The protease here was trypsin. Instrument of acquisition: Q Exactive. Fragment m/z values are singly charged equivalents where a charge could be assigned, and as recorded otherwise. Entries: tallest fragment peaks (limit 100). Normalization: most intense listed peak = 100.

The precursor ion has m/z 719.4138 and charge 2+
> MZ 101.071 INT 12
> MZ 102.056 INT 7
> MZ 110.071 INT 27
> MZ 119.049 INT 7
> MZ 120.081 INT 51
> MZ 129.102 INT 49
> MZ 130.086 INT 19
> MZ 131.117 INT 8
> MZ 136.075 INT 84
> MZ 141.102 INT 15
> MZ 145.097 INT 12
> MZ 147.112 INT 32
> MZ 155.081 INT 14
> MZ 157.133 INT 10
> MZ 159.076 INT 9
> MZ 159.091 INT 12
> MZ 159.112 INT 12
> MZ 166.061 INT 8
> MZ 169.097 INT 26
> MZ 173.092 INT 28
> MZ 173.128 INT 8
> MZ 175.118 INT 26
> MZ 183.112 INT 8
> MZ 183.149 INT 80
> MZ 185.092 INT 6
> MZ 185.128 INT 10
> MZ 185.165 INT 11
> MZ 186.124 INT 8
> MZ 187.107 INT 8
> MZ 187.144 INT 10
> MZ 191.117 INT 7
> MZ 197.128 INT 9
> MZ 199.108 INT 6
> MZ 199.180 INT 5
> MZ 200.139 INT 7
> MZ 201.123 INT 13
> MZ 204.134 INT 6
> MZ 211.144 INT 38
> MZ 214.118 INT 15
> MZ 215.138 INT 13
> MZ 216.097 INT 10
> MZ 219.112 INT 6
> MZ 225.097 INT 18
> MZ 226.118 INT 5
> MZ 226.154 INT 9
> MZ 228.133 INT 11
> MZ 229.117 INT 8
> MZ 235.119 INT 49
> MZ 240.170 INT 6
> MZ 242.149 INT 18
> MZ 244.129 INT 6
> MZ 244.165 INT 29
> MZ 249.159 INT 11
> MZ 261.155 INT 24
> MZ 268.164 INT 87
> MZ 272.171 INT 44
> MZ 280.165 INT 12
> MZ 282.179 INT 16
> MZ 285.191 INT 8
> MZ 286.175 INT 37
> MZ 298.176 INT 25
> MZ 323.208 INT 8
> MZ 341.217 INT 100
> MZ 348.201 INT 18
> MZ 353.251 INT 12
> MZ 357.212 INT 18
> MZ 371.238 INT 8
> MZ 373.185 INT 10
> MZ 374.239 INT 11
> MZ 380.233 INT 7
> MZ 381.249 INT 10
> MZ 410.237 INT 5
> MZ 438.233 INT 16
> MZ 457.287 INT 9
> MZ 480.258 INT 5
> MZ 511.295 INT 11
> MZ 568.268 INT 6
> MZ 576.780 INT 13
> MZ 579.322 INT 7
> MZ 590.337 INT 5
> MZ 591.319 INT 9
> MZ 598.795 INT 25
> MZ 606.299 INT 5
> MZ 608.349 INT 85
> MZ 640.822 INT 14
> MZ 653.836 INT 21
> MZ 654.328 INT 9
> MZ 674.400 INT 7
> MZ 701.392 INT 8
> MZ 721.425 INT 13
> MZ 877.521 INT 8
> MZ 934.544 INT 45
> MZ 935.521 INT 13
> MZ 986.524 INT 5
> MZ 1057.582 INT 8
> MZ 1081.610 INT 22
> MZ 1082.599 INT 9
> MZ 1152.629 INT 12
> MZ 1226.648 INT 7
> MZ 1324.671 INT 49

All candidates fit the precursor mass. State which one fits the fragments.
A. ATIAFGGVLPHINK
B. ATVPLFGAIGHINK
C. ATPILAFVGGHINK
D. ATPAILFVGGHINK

A, which is ATIAFGGVLPHINK. Compare the matched b and y ions: 11 for A, 5 for B, 5 for C and 5 for D.

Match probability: 99%
Ions assigned:
147.112: y1
261.155: y2
374.239: y3
511.295: y4
608.349: y5
877.521: y8
934.544: y9
1081.610: y10
173.092: b2
286.175: b3
357.212: b4
129.102: y1-H2O
130.086: y1-NH3
244.129: y2-NH3
591.319: y5-NH3
155.081: b2-H2O
268.164: b3-H2O
145.097: a2
214.118: internal GGV
348.201: internal LPH
110.071: imm H
120.081: imm F